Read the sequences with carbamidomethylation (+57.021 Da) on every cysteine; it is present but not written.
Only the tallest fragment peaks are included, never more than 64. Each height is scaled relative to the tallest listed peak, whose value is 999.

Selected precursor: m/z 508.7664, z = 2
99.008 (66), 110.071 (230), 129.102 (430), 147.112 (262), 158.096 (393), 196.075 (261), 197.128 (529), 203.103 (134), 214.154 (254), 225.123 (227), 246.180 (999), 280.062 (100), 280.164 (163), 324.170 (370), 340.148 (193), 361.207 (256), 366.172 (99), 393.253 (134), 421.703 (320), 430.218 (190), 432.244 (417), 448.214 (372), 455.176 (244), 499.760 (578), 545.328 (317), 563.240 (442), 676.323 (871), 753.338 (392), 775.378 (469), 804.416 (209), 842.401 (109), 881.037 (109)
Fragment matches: y1 at 147.112, y2 at 246.180, y3 at 361.207, y4 at 432.244, y5 at 545.328, y7 at 775.378, y1-H2O at 129.102, b2-NH3 at 225.123, b3-NH3 at 340.148, b4-NH3 at 455.176, b7-H2O at 753.338, a2 at 214.154, parent-H2O²⁺ at 499.760
What it could be:
#1 QLDDIADVK [secure]
Mods: none; Molecular formula: C43H73N11O17; Monoisotopic mass: 1015.5186 Da; Bond coverage: 6 of 8; Protein match: Endolytic murein transglycosylase (mltG, A0QWQ6); Location: 160-168; Organism: Mycolicibacterium smegmatis; Measured neutral mass: 1015.518 Da; Order taken from the database: Q1-L2

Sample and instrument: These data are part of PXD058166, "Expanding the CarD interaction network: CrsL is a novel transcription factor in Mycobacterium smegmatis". The sample was prepared from Mycolicibacterium smegmatis. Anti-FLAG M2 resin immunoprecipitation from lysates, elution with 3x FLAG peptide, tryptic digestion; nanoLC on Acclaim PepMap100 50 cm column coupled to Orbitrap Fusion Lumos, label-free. Sample conditions: material: cells; genotype: wild type (untagged); time: stationary phase (24 h); medium: Middlebrook 7H9 with 0.2% glycerol and 0.05% Tween 80; extract: anti-FLAG immunoprecipitation eluate. Digestion: trypsin. MS/MS on Orbitrap Fusion Lumos, fragmentation by HCD.